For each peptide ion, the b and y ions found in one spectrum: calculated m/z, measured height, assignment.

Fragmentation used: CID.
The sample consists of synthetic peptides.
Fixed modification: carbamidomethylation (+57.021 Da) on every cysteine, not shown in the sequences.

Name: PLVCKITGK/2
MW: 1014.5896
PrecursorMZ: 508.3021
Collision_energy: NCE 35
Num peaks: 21
147.113 1 y1
204.134 5 y2
211.144 36 b2
305.182 13 y3
310.213 9 b3
353.699 3 y6++
356.215 1 b6++
403.234 13 y7++
406.739 1 b7++
418.266 9 y4
435.249 2 b8++
459.776 28 y8++
470.243 6 b4
546.361 11 y5
598.338 8 b5
706.392 54 y6
711.422 12 b6
805.460 100 y7
812.470 11 b7
869.491 6 b8
918.544 14 y8

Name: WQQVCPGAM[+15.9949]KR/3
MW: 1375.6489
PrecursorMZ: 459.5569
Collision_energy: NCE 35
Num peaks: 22
152.111 1 y2++
175.119 2 y1
261.147 1 y4++
289.658 1 y5++
303.214 1 y2
315.145 23 b2
338.184 8 y6++
418.199 8 y7++
443.204 6 b3
450.249 13 y3
467.733 9 y8++
521.286 1 y4
531.763 100 y9++
542.272 5 b4
578.308 2 y5
595.792 18 y10++
601.776 1 b10++
675.361 9 y6
702.303 2 b5
835.391 1 y7
856.377 1 b7
934.460 1 y8

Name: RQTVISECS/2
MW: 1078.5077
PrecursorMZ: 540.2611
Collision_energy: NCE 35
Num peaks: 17
266.081 25 y2
285.167 2 b2
343.203 1 b6++
386.215 2 b3
395.123 8 y3
407.725 11 b7++
482.155 67 y4
485.283 84 b4
487.740 80 b8++
595.239 23 y5
598.367 100 b5
685.399 15 b6
694.308 2 y6
795.355 2 y7
814.442 41 b7
923.414 1 y8
974.472 3 b8

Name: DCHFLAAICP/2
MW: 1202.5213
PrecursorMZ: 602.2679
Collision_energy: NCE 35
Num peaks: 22
276.065 41 b2
276.101 41 y2
337.142 1 b5++
389.185 6 y3
408.179 1 b7++
413.124 9 b3
460.222 12 y4
464.721 6 b8++
464.739 6 y8++
531.260 20 y5
544.736 92 b9++
544.754 92 y9++
560.192 7 b4
644.344 3 y6
673.276 9 b5
744.313 18 b6
791.412 5 y7
815.350 13 b7
928.435 100 b8
928.471 100 y8
1088.465 57 b9
1088.502 57 y9

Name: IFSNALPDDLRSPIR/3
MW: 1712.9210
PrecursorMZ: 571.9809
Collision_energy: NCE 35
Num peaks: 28
175.119 1 y1
261.160 9 b2
288.203 1 y2
314.698 1 y5++
348.192 2 b3
371.240 18 y6++
385.256 1 y3
428.754 2 y7++
462.235 1 b4
472.288 1 y4
533.272 4 b5
534.793 19 y9++
591.336 23 y10++
626.854 10 y11++
628.389 2 y5
646.356 4 b6
665.344 1 b12++
683.875 8 y12++
713.870 1 b13++
727.392 100 y13++
741.473 1 y6
743.409 1 b7
770.412 1 b14++
800.926 11 y14++
856.500 1 y7
858.436 1 b8
971.527 1 y8
973.463 1 b9

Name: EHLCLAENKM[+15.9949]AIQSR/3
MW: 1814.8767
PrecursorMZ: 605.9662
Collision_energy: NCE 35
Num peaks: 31
175.119 4 y1
252.150 4 y4++
262.151 10 y2
267.109 13 b2
287.669 1 y5++
327.157 5 b5++
380.193 13 b3
390.210 21 y3
425.234 17 y7++
427.197 6 b7++
482.256 33 y8++
484.219 20 b8++
503.294 20 y4
540.224 31 b4
546.777 26 y9++
548.266 25 b9++
574.331 60 y5
582.296 49 y10++
638.838 27 y11++
653.308 1 b5
657.302 8 b11++
718.853 36 y12++
721.366 22 y6
724.345 12 b6
775.395 100 y13++
821.390 2 b14++
849.461 3 y7
853.387 15 b7
963.504 1 y8
967.430 9 b8
1095.525 2 b9

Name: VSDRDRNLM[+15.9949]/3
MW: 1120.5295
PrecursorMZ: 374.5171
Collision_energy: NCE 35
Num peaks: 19
166.053 3 y1
187.108 2 b2
229.622 1 b4++
275.144 1 y4++
279.137 1 y2
287.135 1 b5++
302.135 1 b3
332.658 1 y5++
365.186 1 b6++
393.180 1 y3
410.708 2 y6++
422.207 2 b7++
458.236 1 b4
468.222 24 y7++
478.749 18 b8++
511.738 100 y8++
549.281 1 y4
573.263 1 b5
664.308 1 y5

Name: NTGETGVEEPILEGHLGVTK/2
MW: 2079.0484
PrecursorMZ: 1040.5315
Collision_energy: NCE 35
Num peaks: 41
347.229 1 y3
402.162 2 b4
404.250 7 y4
503.210 2 b5
517.334 7 y5
560.231 2 b6
582.343 1 y11++
646.864 1 y12++
654.393 4 y6
659.299 5 b7
711.385 28 y13++
711.415 28 y7
782.368 1 b15++
788.342 5 b8
789.430 6 y15++
840.457 39 y8
867.421 1 b17++
904.475 3 y17++
917.385 20 b9
932.986 24 y18++
953.541 23 y9
967.479 6 b19++
983.510 11 y19++
1014.437 7 b10
1066.625 3 y10
1127.521 7 b11
1163.678 100 y11
1240.606 5 b12
1292.721 37 y12
1369.648 8 b13
1421.763 48 y13
1426.670 1 b14
1520.832 7 y14
1563.729 5 b15
1577.853 15 y15
1676.813 5 b16
1678.901 11 y16
1733.834 1 b17
1832.902 4 b18
1864.965 1 y18
1933.950 1 b19

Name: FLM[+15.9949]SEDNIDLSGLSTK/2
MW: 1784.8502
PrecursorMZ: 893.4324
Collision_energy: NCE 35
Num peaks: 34
248.160 1 y2
261.160 1 b2
335.193 24 y3
408.195 9 b3
448.277 5 y4
467.266 1 y9++
495.227 3 b4
505.298 27 y5
524.288 1 y10++
581.801 1 y11++
592.330 57 y6
624.270 12 b5
646.322 1 y12++
705.414 28 y7
739.297 13 b6
763.356 60 y14++
819.898 6 y15++
820.441 100 y8
853.340 9 b7
933.525 23 y9
966.424 33 b8
1047.568 30 y10
1081.451 17 b9
1162.595 74 y11
1194.535 23 b10
1281.567 13 b11
1291.638 18 y12
1338.588 3 b12
1378.670 59 y13
1451.672 24 b13
1525.705 11 y14
1538.704 5 b14
1638.789 1 y15
1639.752 2 b15

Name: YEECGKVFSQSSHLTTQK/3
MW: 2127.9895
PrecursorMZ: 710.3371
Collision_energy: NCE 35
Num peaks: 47
239.137 1 y4++
275.171 3 y2
293.113 24 b2
364.208 9 y6++
376.219 6 y3
384.155 2 b6++
407.725 3 y7++
422.156 10 b3
451.241 5 y8++
477.267 20 y4
507.223 3 b8++
515.270 5 y9++
558.786 14 y10++
582.186 7 b4
590.351 20 y5
632.320 18 y11++
639.208 5 b5
658.285 7 b11++
681.854 20 y12++
701.801 34 b12++
727.410 11 y6
745.902 5 y13++
767.303 6 b6
770.330 8 b13++
774.412 35 y14++
814.442 19 y7
826.872 16 b14++
854.428 70 y15++
866.371 10 b7
877.396 16 b15++
901.474 47 y8
918.949 100 y16++
927.920 13 b16++
983.470 27 y17++
991.949 34 b17++
1013.440 10 b8
1029.532 5 y9
1100.472 4 b9
1116.564 7 y10
1228.530 2 b10
1263.633 4 y11
1315.562 2 b11
1362.701 3 y12
1402.594 3 b12
1539.653 1 b13
1547.818 1 y14
1652.737 1 b14